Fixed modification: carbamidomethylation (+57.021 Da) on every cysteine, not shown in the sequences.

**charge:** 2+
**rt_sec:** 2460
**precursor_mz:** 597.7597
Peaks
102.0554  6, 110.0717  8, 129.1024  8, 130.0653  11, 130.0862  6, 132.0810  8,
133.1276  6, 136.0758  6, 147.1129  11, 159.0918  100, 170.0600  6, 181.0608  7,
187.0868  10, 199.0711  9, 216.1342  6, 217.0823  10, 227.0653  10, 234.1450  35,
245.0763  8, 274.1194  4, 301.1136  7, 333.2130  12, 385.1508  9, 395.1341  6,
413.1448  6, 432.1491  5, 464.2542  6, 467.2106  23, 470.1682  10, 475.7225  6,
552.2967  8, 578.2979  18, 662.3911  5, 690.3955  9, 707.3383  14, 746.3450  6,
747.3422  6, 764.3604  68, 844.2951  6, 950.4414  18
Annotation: y1 +K (147.1129) | y2 +S (234.1450) | y3 +V (333.2130) | y4 +M (464.2542) | y5 +N (578.2979) | y6 +E (707.3383) | y7 +G (764.3604) | y8 +W (950.4414) | y8^2+ (475.7225) | b2 +ED (245.0763) | y1-H2O (129.1024) | y1-NH3 (130.0862) | y2-H2O (216.1342) | y7-H2O (746.3450) | y8-NH3^2+ (467.2106) | b2-H2O (227.0653) | b3-H2O (413.1448) | b4-H2O (470.1682) | b7-H2O (844.2951) | a1 (102.0554) | a2 (217.0823) | internal GEN (301.1136) | W immonium (159.0918)
Proposed sequence: EDWGENMVSK
How sure: 0.99
Close rivals: none
Calculated monoisotopic mass: 1193.5023 Da
Precursor mass error: +2.1 ppm
Cleavages seen: 8 of 9
Organism: Homo sapiens
Precursor neutral mass: 1193.505 Da
Order not fixed by the main ion series: E1-D2

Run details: The sample originates from Homo sapiens. Conditions of this sample: extract: whole proteome; method: triplex SILAC (light/medium/heavy), basic reversed-phase fractionation, Q Exactive; silac mix: light DMSO, medium lenalidomide 1 uM, heavy lenalidomide 10 uM; fraction: 10. Fragmented by HCD.